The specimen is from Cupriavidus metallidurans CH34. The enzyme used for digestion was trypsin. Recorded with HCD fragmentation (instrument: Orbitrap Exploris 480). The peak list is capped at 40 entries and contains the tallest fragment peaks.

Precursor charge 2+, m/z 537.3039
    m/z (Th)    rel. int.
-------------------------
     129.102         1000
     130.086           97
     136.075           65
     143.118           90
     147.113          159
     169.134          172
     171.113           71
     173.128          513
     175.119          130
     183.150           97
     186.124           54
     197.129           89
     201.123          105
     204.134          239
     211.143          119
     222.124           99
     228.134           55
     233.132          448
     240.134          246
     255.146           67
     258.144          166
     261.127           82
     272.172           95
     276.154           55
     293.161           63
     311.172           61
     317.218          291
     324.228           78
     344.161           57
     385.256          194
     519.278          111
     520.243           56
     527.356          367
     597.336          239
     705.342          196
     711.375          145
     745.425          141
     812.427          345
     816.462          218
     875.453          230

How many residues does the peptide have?
Number of residues: 10.

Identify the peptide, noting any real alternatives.
EKASMPILGK
Confidence: secure

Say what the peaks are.
y1-18 = 129.102, y5 = 527.356, y3 = 317.218, b2-18 = 240.134, y2 = 204.134, y8 = 816.462, b2 = 258.144, y1 = 147.113, y7 = 745.425, y1-17 = 130.086, PIL internal = 324.228, b3-18 = 311.172, y2-18 = 186.124

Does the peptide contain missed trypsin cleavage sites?
The enzyme failed to cut after K2, giving a count of 1.